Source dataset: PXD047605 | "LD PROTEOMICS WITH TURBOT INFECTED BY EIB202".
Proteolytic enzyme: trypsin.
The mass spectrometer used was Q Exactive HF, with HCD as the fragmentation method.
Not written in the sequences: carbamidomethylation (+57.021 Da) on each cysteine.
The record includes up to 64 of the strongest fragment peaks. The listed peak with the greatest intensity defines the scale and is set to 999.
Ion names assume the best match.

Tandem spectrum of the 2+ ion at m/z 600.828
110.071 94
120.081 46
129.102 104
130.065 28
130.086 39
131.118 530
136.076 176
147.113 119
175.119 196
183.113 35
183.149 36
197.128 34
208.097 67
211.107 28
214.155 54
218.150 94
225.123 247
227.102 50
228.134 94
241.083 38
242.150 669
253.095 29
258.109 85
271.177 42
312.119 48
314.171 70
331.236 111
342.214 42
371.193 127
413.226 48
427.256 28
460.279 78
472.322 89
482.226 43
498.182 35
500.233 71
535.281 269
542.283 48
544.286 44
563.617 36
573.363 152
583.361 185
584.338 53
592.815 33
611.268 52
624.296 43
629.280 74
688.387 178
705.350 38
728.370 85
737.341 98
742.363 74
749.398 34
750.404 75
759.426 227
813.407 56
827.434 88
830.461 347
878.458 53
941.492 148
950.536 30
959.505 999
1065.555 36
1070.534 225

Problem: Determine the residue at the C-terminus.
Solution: The residue is lysine (K).

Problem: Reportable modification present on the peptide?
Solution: Negative.

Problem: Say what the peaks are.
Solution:
* 147.113 = y1
* 218.150 = y2
* 331.236 = y3
* 460.279 = y4
* 573.363 = y5
* 688.387 = y6
* 759.426 = y7
* 830.461 = y8
* 959.505 = y9
* 544.286 = y10++
* 242.150 = b2
* 371.193 = b3
* 129.102 = y1-H2O
* 130.086 = y1-NH3
* 941.492 = y9-H2O
* 1070.534 = y10-NH3
* 535.281 = y10-H2O++
* 225.123 = b2-NH3
* 611.268 = b6-NH3
* 214.155 = a2
* 258.109 = int(QE)
* 314.171 = int(ELA)
* 427.256 = int(LELA)

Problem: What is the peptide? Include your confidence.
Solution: LQEAADLELAK [99%]